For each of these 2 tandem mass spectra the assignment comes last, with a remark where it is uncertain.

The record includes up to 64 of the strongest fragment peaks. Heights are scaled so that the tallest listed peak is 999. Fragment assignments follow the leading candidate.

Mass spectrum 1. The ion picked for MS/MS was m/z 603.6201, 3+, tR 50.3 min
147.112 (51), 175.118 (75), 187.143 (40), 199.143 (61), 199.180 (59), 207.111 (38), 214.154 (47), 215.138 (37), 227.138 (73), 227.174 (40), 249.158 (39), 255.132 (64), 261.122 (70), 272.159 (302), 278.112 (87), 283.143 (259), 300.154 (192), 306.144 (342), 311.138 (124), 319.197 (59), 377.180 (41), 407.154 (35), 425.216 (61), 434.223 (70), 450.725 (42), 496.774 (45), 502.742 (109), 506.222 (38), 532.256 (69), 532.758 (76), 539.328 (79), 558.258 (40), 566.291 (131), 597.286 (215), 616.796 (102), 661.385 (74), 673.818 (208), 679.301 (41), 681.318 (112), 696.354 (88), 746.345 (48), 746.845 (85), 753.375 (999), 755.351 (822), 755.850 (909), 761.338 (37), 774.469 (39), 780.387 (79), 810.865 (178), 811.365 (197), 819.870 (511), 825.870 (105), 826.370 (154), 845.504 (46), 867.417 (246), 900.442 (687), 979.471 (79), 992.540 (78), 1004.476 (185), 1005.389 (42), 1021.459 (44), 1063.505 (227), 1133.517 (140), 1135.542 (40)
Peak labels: 175.118 [y1+], 272.159 [a2+], 300.154 [b2+], 377.180 [internal YNV], 407.154 [internal EYN], 502.742 [y8++], 506.222 [internal EYNV], 558.258 [y9-H2O++], 566.291 [y4+], 616.796 [y10++], 673.818 [y11++], 681.318 [y5+], 746.345 [y12-H2O++], 746.845 [y12-H2O++ 13C], 755.351 [y12++], 755.850 [y12++ 13C], 780.387 [y6+], 810.865 [y13-H2O++], 811.365 [y13-NH3++], 819.870 [y13++], 867.417 [y7+], 1004.476 [y8+], 1133.517 [y9+]
Proposed peptides:
1. (cam)-IEYNVEHSVDYVER, 80%
2. something unlisted, 20%

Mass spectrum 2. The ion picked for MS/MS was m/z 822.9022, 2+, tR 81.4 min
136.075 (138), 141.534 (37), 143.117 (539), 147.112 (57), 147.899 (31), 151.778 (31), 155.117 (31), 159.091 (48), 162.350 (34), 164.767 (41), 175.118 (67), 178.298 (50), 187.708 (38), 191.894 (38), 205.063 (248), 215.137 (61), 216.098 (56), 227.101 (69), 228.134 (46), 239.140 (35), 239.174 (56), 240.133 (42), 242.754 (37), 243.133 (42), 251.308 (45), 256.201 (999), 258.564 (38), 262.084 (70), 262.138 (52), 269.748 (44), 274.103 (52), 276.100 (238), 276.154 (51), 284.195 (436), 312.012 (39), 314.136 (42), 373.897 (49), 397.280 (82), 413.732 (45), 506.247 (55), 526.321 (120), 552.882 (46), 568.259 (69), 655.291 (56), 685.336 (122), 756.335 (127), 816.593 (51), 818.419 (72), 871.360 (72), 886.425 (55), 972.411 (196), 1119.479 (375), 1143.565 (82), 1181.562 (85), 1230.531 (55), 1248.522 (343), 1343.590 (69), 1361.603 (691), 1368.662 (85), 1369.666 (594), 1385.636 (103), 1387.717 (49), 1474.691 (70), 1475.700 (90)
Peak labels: 136.075 [imm Y], 143.117 [a1+], 147.112 [y1+], 215.137 [internal LE-CO], 243.133 [internal LE], 256.201 [a2+], 276.154 [y2+], 284.195 [b2+], 397.280 [b3+], 526.321 [b4+], 568.259 [y4+], 655.291 [y5+], 756.335 [y6+], 871.360 [y7+], 972.411 [y8+], 1119.479 [y9+], 1248.522 [y10+], 1343.590 [y11-H2O+], 1361.603 [y11+], 1474.691 [y12+], 1475.700 [y12+ 13C]
Proposed peptides:
1. (cam)-LLLEFTDTSYEEK, 80%
2. something unlisted, 20%

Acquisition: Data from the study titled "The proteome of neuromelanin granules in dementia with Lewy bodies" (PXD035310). The sample material stems from Homo sapiens. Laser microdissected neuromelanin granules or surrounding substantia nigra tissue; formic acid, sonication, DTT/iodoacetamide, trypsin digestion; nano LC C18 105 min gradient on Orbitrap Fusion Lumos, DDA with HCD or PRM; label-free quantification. Digestion: trypsin. The measurements used Orbitrap Fusion Lumos as the mass spectrometer and HCD for fragmentation.